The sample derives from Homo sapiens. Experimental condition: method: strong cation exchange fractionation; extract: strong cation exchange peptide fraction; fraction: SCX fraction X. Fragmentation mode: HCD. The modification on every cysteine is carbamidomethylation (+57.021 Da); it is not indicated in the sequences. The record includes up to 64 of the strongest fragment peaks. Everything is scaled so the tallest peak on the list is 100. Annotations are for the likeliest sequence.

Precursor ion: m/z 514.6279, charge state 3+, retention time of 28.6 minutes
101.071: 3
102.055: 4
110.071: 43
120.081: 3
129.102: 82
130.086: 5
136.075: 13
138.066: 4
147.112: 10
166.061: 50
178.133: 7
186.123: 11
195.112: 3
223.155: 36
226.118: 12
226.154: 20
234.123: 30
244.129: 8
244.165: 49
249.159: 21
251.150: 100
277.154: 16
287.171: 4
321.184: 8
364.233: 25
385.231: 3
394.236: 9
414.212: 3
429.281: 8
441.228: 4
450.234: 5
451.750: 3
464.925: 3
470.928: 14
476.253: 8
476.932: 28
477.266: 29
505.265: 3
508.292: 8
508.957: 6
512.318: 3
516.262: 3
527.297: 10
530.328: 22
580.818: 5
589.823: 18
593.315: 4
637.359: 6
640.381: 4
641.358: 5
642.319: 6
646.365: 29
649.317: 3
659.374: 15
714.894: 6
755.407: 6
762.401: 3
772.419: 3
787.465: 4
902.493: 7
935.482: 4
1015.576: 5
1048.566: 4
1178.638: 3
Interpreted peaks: 102.055 immonium E; 110.071 immonium H; 129.102 y1-18; 130.086 y1-17; 136.075 immonium Y; 147.112 y1; 186.123 int. GK; 223.155 a2; 226.154 y2-18; 244.129 int. DK; 244.165 y2; 249.159 int. IY-28; 251.150 b2; 277.154 int. IY; 287.171 int. TGK; 321.184 y6-18(2+); 364.233 b3; 385.231 y7-18(2+); 394.236 y7(2+); 414.212 int. HIY; 429.281 y4; 451.750 y8(2+); 476.932 y12(3+); 477.266 y12(3+) 13C; 505.265 int. IYLD; 508.292 y9(2+); 512.318 y5-18; 527.297 b4; 530.328 y5; 580.818 y10-18(2+); 589.823 y10(2+); 637.359 y11-18(2+); 640.381 b5; 641.358 y6-18; 646.365 y11(2+); 659.374 y6; 714.894 y12(2+); 755.407 b6; 787.465 y7; 902.493 y8; 1015.576 y9; 1178.638 y10
Peptide candidates:
#1 IHIYLDKETGKPK (99%)
Formula: C71H116N18O20; Explained intensity: 79%; Protein match: RNA-binding protein EWS (EWSR1, Q01844); Taxon: Homo sapiens; Order taken from the database: G10-K11